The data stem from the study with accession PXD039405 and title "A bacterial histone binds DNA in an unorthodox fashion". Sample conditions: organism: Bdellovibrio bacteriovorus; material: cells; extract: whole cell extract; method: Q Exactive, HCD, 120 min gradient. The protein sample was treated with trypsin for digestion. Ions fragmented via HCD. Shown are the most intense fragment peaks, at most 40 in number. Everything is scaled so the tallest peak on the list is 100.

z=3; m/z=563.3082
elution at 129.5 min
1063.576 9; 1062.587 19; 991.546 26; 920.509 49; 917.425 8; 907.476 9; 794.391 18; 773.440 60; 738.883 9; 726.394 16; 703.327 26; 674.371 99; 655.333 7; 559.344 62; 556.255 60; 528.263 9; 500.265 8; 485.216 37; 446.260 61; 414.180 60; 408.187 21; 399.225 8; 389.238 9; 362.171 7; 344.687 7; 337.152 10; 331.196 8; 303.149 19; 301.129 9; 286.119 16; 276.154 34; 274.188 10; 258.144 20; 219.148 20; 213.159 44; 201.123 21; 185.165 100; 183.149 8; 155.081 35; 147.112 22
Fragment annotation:
147.112,y1 +K
276.154,y2 +E
389.238,y3 +L
446.260,y4 +G
559.344,y5 +I
674.371,y6 +D
773.440,y7 +V
920.509,y8 +F
991.546,y9 +A
1062.587,y10 +A
213.159,b2 +VL
258.144,y2-H2O
185.165,a2
155.081,internal PG
286.119,internal PGM
362.171,internal FVD
399.225,internal DIGL
414.180,internal PGMQ
485.216,internal PGMQA
556.255,internal PGMQAA
Rank 1: VLPGMQAAFVDIGLEK
Certainty: secure, 99%
Close rivals: none
Molecular formula: C77H126N18O22S | Theoretical neutral mass: 1686.9015 Da | Bond coverage: 11 of 15 | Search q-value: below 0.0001 | Neutral mass: 1686.903 Da